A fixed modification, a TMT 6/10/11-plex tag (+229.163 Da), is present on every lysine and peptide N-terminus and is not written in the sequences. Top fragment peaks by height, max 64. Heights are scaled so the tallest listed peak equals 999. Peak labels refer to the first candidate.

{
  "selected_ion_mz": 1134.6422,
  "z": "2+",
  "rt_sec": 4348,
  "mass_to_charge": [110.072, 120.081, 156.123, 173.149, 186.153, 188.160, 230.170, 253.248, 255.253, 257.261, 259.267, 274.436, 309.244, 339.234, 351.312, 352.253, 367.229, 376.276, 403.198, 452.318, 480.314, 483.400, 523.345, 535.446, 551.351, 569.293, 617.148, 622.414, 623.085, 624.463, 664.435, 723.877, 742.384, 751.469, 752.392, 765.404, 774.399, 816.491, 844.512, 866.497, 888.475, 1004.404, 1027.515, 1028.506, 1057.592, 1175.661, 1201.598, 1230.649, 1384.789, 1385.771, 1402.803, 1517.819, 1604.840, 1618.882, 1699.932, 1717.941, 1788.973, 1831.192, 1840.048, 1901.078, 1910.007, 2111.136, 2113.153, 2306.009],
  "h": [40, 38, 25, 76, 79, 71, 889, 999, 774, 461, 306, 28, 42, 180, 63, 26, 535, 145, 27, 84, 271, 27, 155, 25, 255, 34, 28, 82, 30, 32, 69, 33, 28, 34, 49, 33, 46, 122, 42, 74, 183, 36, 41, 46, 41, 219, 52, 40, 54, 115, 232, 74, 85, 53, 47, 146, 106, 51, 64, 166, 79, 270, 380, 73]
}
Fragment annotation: no assignments
Leading candidate: none found

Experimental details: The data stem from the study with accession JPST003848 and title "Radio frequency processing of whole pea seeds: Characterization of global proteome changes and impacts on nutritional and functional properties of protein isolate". This sample is of Lathyrus oleraceus subsp. oleraceus origin. Protein isolate from pea seeds, TMT labelling, fractionation into 8 fractions per plex, LC-MS/MS on Q Exactive. The sample: material: seed protein isolate. Protein cleavage by trypsin. The instrument in this experiment was Q Exactive.